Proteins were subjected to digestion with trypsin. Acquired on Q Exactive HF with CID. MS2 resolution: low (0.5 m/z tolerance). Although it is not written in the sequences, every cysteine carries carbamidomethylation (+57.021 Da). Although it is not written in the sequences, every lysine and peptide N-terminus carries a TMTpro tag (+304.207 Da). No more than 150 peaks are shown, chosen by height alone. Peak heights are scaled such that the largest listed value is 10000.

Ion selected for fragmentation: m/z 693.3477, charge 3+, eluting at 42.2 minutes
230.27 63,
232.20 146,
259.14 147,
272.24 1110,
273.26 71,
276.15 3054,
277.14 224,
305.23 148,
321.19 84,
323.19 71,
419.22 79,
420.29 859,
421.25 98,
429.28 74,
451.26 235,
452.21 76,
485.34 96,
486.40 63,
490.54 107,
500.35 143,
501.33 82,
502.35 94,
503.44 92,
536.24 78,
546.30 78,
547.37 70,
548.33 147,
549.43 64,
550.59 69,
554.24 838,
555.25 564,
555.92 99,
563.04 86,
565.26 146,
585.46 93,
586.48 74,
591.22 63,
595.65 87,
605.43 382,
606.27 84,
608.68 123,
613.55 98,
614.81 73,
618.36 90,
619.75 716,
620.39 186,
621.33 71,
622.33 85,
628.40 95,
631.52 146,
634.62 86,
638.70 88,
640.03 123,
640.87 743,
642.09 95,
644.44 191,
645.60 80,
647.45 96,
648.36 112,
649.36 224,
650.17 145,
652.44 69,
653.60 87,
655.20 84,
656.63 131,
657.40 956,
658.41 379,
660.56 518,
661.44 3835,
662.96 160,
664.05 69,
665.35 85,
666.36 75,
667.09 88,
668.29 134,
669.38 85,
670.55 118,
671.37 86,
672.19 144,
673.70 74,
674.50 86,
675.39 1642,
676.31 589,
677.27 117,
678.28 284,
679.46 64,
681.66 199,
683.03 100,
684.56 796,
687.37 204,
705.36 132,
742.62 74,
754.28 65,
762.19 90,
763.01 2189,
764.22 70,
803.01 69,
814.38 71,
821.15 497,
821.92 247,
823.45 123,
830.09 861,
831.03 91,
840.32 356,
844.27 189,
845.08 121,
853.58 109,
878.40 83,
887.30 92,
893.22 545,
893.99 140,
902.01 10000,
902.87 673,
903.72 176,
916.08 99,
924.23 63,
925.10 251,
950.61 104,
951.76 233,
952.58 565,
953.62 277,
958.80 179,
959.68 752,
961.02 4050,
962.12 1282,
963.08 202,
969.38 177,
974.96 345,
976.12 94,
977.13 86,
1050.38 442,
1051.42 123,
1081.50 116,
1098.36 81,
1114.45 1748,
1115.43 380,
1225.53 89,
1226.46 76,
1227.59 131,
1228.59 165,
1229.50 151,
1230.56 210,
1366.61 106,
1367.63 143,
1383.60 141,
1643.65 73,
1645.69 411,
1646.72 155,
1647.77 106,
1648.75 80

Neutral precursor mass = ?
2077.021 Da; that is (m/z − 1.00728) times 3.

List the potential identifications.
DQKEEGNDYDTR
Conf.: 99%

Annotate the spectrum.
276.15 is y(2), 420.29 is b(1), 421.25 is b(1) isotope, 554.24 is y(4), 619.75 is b(5)++, 687.37 is precursor-H2O+++, 763.01 is b(8)++, 830.09 is y(11)++, 840.32 is y(7), 902.01 is b(10)++

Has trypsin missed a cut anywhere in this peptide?
1 in total, after K3.